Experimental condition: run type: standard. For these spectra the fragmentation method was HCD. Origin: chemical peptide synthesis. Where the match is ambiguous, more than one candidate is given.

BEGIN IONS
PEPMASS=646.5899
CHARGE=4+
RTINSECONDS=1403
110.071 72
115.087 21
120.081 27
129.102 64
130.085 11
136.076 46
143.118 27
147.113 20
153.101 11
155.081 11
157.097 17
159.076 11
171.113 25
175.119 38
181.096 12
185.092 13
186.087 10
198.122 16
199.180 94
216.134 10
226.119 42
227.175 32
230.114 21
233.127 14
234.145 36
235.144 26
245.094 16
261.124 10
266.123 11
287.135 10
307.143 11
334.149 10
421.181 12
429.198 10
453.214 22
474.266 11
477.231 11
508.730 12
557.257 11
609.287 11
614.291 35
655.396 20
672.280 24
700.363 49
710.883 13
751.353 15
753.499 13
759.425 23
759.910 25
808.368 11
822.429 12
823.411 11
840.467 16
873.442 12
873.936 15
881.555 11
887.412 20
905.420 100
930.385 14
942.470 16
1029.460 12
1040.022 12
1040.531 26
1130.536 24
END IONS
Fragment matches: 110.071 is imm H, 129.102 is y1-H2O, 130.085 is y1-NH3, 143.118 is int GI-CO, 147.113 is y1, 155.081 is int PG, 157.097 is int SP-CO, 159.076 is int AS, 171.113 is int GI, 185.092 is int SP, 186.087 is int QG, 198.122 is int PQ-CO, 199.180 is a2, 216.134 is y2-H2O, 226.119 is int PQ, 227.175 is b2, 230.114 is y4-H2O++, 234.145 is y2, 266.123 is int HQ, 287.135 is int GQT, 429.198 is int PGHH, 453.214 is y8++, 477.231 is y4, 508.730 is y9-NH3++, 557.257 is y10-NH3++, 609.287 is y11++, 614.291 is y5, 751.353 is y6, 753.499 is b7, 808.368 is y7, 881.555 is b8, 887.412 is y8-H2O, 905.420 is y8, 1130.536 is y10
What it could be:
#1 LLLSRGIQGQTQASPQPGHHQDSK (near certain)
Elemental formula: C109H179N37O36
Theoretical neutral mass: 2582.3313 Da
Precursor error: -0.3 ppm
Matched intensity: 60%